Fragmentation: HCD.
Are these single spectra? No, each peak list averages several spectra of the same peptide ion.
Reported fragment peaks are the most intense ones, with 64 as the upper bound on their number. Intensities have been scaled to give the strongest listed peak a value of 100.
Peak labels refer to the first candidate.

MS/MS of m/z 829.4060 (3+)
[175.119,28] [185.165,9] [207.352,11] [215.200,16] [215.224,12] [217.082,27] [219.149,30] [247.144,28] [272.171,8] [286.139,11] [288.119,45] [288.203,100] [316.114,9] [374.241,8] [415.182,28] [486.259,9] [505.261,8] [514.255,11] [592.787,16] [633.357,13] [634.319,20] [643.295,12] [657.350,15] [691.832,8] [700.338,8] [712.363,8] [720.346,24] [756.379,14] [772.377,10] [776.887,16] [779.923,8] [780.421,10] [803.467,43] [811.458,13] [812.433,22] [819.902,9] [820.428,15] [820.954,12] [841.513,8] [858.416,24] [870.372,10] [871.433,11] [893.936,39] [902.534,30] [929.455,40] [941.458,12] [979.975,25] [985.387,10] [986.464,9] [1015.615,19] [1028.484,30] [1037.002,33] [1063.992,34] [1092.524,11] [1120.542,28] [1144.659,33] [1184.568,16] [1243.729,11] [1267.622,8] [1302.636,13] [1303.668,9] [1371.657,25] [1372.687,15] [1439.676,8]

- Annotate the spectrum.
  175.12 [y1 +R], 272.17 [y2 +P], 657.35 [y5 +FTH], 772.38 [y6 +D], 871.43 [y7 +V], 986.46 [y8 +D], 1184.57 [y10 +PT], 592.79 [y10++], 941.46 [y16++], 374.24 [b3 +FII], 1302.64 [b11], 700.34 [b12++ +P], 643.30 [b11-NH3++], 691.83 [b12-NH3++], 979.98 [b17-H2O++]

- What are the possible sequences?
  FIIAC[+57.0215]GSRPYHPTDVDFTHPR 99%

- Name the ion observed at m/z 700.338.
  m/z 700.338 is b12++: the first 12 residues (FIIACGSRPYHP), charge 2+.

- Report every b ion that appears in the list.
  b3, b11 and b12.